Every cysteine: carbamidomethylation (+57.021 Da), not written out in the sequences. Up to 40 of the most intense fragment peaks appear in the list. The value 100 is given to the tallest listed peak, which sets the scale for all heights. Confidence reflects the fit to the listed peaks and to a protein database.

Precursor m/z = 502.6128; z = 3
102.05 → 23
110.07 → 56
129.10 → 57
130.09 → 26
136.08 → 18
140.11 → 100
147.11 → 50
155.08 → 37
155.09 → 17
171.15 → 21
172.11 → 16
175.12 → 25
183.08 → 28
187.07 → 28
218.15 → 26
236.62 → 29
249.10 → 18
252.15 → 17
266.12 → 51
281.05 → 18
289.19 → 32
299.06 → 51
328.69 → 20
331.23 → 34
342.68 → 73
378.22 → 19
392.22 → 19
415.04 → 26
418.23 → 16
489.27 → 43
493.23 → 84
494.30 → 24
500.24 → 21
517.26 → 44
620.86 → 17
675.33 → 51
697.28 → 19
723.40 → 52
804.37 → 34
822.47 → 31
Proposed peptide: HQPHK(+56.03)VTQYK(+56.03)K - probable
Modified residues: propionylation on K5 and propionylation on K10 | Calculated monoisotopic mass: 1504.8150 Da | Error: +1.0 ppm | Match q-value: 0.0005 | Residues the ladder does not order: H1-Q2, P3-H4, T7-Q8
Matched peaks: 342.68 (b5++) | 129.10 (y1-H2O) | 110.07 (imm. H) | 723.40 (y5) | 266.12 (b2) | 147.11 (y1) | 331.23 (y2) | 822.47 (y6) | 130.09 (y1-NH3) | 494.30 (y3) | 500.24 (b4) | 392.22 (b6++) | 136.08 (imm. Y) | 249.10 (b2-NH3) | 620.86 (y9++)

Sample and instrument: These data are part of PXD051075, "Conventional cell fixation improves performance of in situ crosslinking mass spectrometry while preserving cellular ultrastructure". Organisms in this study: Escherichia coli and Homo sapiens. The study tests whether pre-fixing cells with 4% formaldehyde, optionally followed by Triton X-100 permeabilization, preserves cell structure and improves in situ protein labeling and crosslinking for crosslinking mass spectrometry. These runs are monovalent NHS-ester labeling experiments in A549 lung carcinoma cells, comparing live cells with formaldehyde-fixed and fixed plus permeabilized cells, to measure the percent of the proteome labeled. The sample: strain: A549; material: cells; treatment: 4% formaldehyde fixation; dose: 1 mM labeling reagent; time: 30 min labeling; medium: Ham's F-12K with 10% FBS. For digestion, trypsin was used. Acquisition details: instrument Orbitrap Eclipse, fragmentation HCD.